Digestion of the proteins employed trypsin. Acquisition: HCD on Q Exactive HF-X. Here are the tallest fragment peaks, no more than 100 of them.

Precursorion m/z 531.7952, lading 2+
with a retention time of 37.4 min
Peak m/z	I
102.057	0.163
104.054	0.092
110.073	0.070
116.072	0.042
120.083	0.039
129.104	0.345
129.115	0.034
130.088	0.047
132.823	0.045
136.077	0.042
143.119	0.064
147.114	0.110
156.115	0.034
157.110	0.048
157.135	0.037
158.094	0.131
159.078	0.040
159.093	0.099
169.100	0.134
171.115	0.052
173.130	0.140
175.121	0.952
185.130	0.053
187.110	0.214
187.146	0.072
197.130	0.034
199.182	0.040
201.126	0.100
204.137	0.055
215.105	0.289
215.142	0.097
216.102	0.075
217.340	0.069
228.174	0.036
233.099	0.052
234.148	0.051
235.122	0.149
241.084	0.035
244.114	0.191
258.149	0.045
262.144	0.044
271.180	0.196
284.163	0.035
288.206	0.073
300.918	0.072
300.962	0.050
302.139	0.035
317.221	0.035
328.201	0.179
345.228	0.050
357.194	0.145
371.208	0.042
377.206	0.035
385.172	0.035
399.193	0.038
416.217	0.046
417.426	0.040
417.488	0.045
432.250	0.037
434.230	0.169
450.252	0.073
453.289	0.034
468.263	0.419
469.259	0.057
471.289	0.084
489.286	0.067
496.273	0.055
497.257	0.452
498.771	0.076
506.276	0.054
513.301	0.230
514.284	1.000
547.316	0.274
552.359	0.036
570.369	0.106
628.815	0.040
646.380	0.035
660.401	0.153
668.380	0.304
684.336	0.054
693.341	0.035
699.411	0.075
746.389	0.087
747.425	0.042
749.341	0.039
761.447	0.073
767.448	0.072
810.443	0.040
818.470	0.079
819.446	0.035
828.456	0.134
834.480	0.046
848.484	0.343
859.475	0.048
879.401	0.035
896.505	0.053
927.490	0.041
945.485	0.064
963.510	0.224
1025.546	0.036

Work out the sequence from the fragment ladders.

The neutral mass is 1061.576 Da for the 2+ precursor at m/z 531.7952.

For the y series, read from the C-terminus and start from water plus a proton (19.018):
y1 147.114: +128.096 = K
y3 377.206: +230.092 = maybe E + T, or M + V; order not shown
y4 434.230: +57.024 = G
y5 547.316: +113.086 = L/I
y6 660.401: +113.085 = L/I
y7 761.447: +101.046 = T
y8 848.484: +87.037 = S
y9 963.510: +115.026 = D
Last y ion to whole peptide (MH+): 99.07 = V

b ions, from the N-terminus, starting at a proton (1.007):
b2 215.105: +214.098 = maybe D + V; order not shown
b3 302.139: +87.034 = S

Sequence with mass gaps: VDSTLLG{230.092}K. L stands for leucine or isoleucine, which have the same mass.

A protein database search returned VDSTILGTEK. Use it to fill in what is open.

Gap 230.092 -> TE (230.090)
The whole peptide comes to 1061.560 Da, against 1061.576 measured.

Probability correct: 0.99
Matched peaks: y1 +K at 147.11, y3 +TE at 377.21, y4 +G at 434.23, y5 +L at 547.32, y6 +I at 660.40, y7 +T at 761.45, y8 +S at 848.48, y9 +D at 963.51, b2 +VD at 215.11, b3 +S at 302.14, y1-H2O at 129.10, y1-NH3 at 130.09, y2-H2O at 258.15, y4-H2O at 416.22, b4-H2O at 385.17, a2 at 187.11, imm. E at 102.06
Likely also present: KLGATVEEVSLPHSK (3+), giving y2 at 234.15, y3 at 371.21, y4 at 468.26, b6 at 570.37, y6 at 668.38, b7 at 699.41, y7 at 767.45, b8 at 828.46, y9 at 1025.55